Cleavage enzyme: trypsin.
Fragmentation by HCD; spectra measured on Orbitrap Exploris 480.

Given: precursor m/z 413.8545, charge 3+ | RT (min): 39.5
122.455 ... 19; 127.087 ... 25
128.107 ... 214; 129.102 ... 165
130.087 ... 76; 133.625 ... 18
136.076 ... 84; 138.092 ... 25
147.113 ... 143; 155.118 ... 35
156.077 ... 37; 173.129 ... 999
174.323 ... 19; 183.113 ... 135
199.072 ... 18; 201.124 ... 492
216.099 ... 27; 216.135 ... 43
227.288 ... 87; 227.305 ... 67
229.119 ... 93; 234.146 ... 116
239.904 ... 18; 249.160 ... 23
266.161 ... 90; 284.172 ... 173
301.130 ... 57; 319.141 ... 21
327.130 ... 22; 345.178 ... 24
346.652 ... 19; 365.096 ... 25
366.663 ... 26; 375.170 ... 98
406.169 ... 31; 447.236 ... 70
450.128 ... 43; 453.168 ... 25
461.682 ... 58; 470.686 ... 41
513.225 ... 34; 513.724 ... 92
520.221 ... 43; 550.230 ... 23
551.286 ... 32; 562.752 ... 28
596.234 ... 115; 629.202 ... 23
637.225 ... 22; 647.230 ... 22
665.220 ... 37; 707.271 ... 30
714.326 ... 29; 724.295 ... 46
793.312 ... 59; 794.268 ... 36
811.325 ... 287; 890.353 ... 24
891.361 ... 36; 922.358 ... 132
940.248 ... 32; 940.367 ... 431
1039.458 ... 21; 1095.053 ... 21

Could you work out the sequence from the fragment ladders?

Given a precursor m/z of 413.8545 and a charge of 3+, the neutral mass equals 1238.542 Da.

y-ion ladder, read starting at the C-terminus, from H2O plus a proton (19.018):
y1 147.113: +128.095 = K
y2 284.172: +137.059 = H
y3 447.236: +163.064 = Y
y4 596.234: +148.998 = C(+45.99)
y5 724.295: +128.061 = Q
y6 811.325: +87.030 = S
y7 940.367: +129.042 = E
Gap from the last y ion to MH+: 299.18 = perhaps L/I + W (order unknown)

So far the sequence reads {299.18}ESQC[+45.9877]YHK, with masses in place of the unread parts.

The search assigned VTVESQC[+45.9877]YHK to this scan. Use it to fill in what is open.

- VTV: calculated 299.185, observed 299.18
Its calculated mass is 1238.542 Da, and the precursor gives 1238.542.

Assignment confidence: 99%
Peak identities: 129.10 y1-H2O+; 130.09 y1-NH3+; 136.08 immonium Y; 147.11 y1+; 173.13 a2+; 183.11 b2-H2O+; 201.12 b2+; 216.10 int(SQ); 229.12 int(VE); 266.16 y2-H2O+; 284.17 y2+; 301.13 int(YH); 365.10 int(SQC[+45.9877]); 406.17 y6++; 447.24 y3+; 450.13 int(C[+45.9877]YH); 461.68 y7-H2O++; 470.69 y7++; 520.22 y8++; 596.23 y4+; 707.27 y5-NH3+; 724.30 y5+; 811.33 y6+; 922.36 y7-H2O+; 940.37 y7+